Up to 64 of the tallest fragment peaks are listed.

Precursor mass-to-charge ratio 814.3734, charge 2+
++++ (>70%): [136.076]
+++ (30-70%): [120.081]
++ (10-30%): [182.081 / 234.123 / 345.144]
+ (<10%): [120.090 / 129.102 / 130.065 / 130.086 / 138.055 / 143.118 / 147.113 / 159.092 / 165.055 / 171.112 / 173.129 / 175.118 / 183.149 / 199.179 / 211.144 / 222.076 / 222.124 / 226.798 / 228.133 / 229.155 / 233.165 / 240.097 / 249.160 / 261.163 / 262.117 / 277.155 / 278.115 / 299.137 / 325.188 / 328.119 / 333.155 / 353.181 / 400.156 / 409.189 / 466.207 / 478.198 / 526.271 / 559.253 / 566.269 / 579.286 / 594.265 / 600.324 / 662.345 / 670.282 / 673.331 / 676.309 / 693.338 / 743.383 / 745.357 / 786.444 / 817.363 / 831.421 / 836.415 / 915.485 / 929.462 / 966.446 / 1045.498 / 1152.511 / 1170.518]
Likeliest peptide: NFFGQVDTGFGIYY (prob. 99%)
Molecular formula: C79H102N16O22
Calculated monoisotopic mass: 1626.7355 Da
Explained intensity: 68%
Bond coverage: 9 of 13
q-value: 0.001
Residues whose order the peaks leave open: N1-F2, D7-G9, F10-G11
Labelled peaks:
mz,ion
120.08,imm F
136.08,imm Y
143.12,int. GI-CO
171.11,int. GI
182.08,y1
228.13,int. QV
234.12,a2
249.16,int. IY-CO
262.12,b2
277.16,int. IY
333.16,int. FGQ
345.14,y2
409.19,b3
466.21,b4
566.27,a5
594.27,b5
676.31,b6-NH3
693.34,b6
966.45,b9
1152.51,b11-H2O
1170.52,b11

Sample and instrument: The analysed material came from Olea europaea subsp. europaea. Protease: trypsin. Acquisition instrument: Orbitrap Exploris 240.